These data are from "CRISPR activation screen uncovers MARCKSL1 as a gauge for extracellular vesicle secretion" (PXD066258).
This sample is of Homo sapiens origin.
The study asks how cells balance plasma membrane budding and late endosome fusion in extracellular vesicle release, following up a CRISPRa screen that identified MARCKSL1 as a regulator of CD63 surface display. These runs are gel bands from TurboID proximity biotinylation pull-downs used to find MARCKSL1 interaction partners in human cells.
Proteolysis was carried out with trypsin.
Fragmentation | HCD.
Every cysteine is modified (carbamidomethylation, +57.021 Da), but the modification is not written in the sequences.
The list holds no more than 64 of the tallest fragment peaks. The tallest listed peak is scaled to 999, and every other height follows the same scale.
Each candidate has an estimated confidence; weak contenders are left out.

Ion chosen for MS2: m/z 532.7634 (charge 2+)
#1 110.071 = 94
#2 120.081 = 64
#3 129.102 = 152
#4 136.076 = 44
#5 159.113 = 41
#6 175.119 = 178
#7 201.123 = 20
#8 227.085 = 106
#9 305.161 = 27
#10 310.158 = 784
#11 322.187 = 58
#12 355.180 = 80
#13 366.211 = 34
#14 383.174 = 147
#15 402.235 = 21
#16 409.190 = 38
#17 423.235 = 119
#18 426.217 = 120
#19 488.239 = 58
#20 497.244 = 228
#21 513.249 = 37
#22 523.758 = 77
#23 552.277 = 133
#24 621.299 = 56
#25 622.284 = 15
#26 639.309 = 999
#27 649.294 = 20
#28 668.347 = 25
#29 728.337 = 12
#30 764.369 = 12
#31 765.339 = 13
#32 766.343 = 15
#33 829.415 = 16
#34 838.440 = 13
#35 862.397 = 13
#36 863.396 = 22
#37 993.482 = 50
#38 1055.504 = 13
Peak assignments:
mz,ion
175.119,y(1) +R
322.187,y(2) +F
423.235,y(3) +T
552.277,y(4) +E
639.309,y(5) +S
993.482,y(6) +K[Biotin]
497.244,y(6)^2
426.217,b(2) +AK[Biotin]
513.249,b(3) +S
305.161,y(2)-17
621.299,y(5)-18
622.284,y(5)-17
488.239,y(6)-18^2
409.190,b(2)-17
523.758,parent-18^2
120.081,imm F
Potential peptides:
- AK[Biotin]SETFR (prob. 0.90)
Modified residues: biotinylation on K2
Chemical formula: C46H73N13O14S
Calculated monoisotopic mass: 1063.5121 Da
Bonds covered: 6 of 6
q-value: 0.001
Neutral mass: 1063.512 Da
Order not fixed by the main ion series: none